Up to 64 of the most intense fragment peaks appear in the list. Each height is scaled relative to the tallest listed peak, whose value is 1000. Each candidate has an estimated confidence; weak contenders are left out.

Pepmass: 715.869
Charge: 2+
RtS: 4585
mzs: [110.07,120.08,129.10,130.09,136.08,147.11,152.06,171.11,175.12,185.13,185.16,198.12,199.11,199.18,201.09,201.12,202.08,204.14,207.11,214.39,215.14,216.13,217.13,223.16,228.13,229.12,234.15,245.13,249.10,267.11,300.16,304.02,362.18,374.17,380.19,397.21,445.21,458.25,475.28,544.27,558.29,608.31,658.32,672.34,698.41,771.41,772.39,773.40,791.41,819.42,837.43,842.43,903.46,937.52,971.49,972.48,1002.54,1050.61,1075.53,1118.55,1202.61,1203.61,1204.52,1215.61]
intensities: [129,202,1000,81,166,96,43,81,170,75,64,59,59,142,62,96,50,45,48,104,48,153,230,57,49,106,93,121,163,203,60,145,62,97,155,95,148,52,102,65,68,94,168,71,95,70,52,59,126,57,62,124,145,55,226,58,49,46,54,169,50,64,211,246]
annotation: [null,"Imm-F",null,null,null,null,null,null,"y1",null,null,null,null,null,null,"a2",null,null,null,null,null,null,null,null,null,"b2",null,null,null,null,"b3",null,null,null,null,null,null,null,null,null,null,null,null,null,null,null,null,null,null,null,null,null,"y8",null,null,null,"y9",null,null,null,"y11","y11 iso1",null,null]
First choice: VEAEVGEPQVAFR [highly likely, 90%]
Modifications: none; Calculated mass: 1429.7201 Da; Intensity explained: 13%; Species: Helicobacter cinaedi; Order not shown by the fragments: V1-E2, G6-F12

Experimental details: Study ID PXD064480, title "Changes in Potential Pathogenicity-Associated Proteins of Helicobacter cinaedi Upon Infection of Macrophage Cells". organism=Helicobacter cinaedi CCUG 18818 = ATCC BAA-847. Sample conditions: strain: ATCC BAA-847. The protease used was trypsin. The spectra were recorded on Q Exactive HF.